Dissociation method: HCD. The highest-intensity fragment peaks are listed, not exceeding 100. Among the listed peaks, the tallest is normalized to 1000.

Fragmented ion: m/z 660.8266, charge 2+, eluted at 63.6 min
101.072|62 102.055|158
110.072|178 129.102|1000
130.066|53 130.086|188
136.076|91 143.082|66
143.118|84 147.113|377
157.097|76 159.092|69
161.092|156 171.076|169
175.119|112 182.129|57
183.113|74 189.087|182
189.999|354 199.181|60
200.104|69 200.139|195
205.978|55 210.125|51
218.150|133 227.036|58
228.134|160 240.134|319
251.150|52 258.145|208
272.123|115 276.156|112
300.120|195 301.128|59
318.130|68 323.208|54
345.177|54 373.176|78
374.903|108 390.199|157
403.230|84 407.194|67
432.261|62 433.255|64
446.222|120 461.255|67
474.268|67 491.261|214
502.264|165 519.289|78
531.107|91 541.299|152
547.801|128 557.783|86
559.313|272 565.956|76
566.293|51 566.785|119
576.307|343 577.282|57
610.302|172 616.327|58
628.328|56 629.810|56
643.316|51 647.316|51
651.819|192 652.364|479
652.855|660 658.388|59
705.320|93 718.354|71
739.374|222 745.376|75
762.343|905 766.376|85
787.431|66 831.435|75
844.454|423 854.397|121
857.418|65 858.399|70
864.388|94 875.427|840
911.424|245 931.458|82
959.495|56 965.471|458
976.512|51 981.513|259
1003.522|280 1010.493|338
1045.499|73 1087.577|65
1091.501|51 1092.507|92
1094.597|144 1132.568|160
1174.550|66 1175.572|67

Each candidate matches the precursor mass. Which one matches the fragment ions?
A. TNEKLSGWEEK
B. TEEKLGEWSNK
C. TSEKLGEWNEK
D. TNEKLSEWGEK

Answer: C (TSEKLGEWNEK). b and y ions matched in the spectrum: 6 for A, 3 for B, 19 for C and 6 for D.

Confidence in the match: confident
Fragment ions:
imm(E)	102.06
y1-H2O	129.10
y1-NH3	130.09
y1	147.11
imm(W)	159.09
a2	161.09
b2-H2O	171.08
b2	189.09
y2-H2O	258.15
y2	276.16
b3-H2O	300.12
b3	318.13
int(SEK)	345.18
y3-NH3	373.18
y3	390.20
b4	446.22
y8++	502.26
b5-H2O	541.30
y9-H2O++	557.78
b5	559.31
y9++	566.79
y10++	610.30
b6	616.33
p-H2O++	651.82
y5	705.32
b7	745.38
y6	762.34
y7-H2O	857.42
y7-NH3	858.40
y7	875.43
b8	931.46
y8	1003.52
b9	1045.50
y9	1132.57